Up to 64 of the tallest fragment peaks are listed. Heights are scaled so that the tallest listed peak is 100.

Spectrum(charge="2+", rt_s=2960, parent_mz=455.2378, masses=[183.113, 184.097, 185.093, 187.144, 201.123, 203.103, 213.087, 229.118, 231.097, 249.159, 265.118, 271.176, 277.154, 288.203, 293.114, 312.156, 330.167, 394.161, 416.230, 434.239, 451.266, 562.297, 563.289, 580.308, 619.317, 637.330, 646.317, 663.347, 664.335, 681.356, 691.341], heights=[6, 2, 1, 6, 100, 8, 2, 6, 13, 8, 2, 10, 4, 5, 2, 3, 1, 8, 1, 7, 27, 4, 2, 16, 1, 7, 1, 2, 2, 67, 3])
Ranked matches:
1. DITEYLR | 98%
Molecular formula: C40H64N10O14; Precursor mass error: +0.8 ppm; Matched intensity: 91%; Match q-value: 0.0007; Protein's organism: Leishmania mexicana; Measured neutral mass: 908.461 Da; Stretches of unproven order: D1-I2, L6-R7
Annotated peaks: 288.203: y2; 451.266: y3; 580.308: y4; 681.356: y5; 229.118: b2; 330.167: b3; 271.176: y2-17; 434.239: y3-17; 562.297: y4-18; 663.347: y5-18; 664.335: y5-17; 312.156: b3-18; 201.123: a2; 203.103: int(TE-28); 213.087: int(TE-18); 231.097: int(TE); 249.159: int(YL-28); 265.118: int(EY-28); 277.154: int(YL); 293.114: int(EY); 394.161: int(TEY)

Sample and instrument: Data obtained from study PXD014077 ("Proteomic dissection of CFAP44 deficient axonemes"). Sample organism: Leishmania mexicana MHOM/GT/2001/U1103. Conditions of this sample: strain: MHOM/GT/2001/U1103 Cas9 T7; material: flagellar skeletons (axonemes) of promastigotes; genotype: parental (Cas9 T7); extract: detergent- and salt-insoluble flagellar skeleton fraction. Proteins were proteolysed with trypsin. Acquisition: HCD on Q Exactive.